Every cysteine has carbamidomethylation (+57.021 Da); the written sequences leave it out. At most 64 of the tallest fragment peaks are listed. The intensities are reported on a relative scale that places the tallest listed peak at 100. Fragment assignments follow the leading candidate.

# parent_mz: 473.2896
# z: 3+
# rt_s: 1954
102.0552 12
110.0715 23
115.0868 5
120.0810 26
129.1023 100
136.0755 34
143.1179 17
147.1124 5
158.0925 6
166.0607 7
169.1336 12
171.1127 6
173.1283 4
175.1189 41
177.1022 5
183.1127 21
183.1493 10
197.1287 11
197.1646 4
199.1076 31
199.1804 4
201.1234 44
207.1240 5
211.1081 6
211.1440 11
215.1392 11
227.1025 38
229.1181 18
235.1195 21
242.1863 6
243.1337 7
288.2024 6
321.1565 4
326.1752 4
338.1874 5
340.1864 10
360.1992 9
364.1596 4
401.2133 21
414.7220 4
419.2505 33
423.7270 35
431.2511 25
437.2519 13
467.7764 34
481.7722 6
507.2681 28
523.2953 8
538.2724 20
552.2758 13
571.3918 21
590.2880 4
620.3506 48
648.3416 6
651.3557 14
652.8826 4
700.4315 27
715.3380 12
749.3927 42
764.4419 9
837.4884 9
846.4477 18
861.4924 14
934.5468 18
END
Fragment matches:
ion	m/z
y1	175.1189
y2	288.2024
y5	571.3918
y6	700.4315
y7	837.4884
y7++	419.2505
y8	934.5468
y8++	467.7764
y11++	652.8826
b2	242.1863
y1-NH3	158.0925
y9-H2O++	523.2953
b3-H2O++	169.1336
internal-LEP	340.1864
internal-EPH	364.1596
imm(E)	102.0552
imm(H)	110.0715
Interpretation: LKLEPHEGLLLR (prob. 0.99)
Elemental formula: C65H112N18O17 | Monoisotopic mass: 1416.8453 Da | Intensity explained: 26% | Backbone bonds with an ion: 8 of 11 | Precursor neutral mass: 1416.847 Da | Order not shown by the fragments: L3-E4, G8-L10

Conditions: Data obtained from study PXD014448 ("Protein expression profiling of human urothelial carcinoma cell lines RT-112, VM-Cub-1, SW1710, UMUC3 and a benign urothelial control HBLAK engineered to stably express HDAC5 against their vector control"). The sample was sourced from Homo sapiens. Recorded for this sample: strain: UM-UC-3; material: cultured cells; genotype: HDAC5 overexpression (lentiviral); health: urothelial carcinoma; medium: DMEM GlutaMAX with 10% fetal calf serum. The digesting enzyme was trypsin. Spectra from Q Exactive, fragmentation method HCD.